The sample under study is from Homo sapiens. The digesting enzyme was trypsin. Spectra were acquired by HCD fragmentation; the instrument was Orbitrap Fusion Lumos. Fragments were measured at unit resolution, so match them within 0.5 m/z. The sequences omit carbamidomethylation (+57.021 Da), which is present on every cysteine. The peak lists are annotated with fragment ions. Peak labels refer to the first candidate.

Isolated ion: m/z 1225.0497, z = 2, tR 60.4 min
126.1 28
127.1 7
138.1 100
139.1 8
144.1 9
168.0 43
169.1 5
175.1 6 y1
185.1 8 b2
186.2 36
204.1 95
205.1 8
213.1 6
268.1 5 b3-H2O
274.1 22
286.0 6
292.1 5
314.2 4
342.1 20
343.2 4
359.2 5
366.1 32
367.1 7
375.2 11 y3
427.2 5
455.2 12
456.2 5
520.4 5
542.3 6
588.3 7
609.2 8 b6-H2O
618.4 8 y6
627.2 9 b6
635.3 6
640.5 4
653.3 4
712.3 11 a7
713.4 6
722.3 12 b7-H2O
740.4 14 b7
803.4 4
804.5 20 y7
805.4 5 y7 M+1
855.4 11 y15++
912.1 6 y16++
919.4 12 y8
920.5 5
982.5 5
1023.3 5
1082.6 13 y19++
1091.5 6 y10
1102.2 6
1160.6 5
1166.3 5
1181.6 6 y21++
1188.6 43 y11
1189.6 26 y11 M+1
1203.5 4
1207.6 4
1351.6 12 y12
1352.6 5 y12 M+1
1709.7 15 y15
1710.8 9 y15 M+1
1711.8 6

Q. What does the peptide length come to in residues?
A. Residues: 22.

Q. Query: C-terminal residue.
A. Arginine, R.

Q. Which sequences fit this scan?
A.
1. SPTPDELPTCYPGDDWSGVSLR [99%]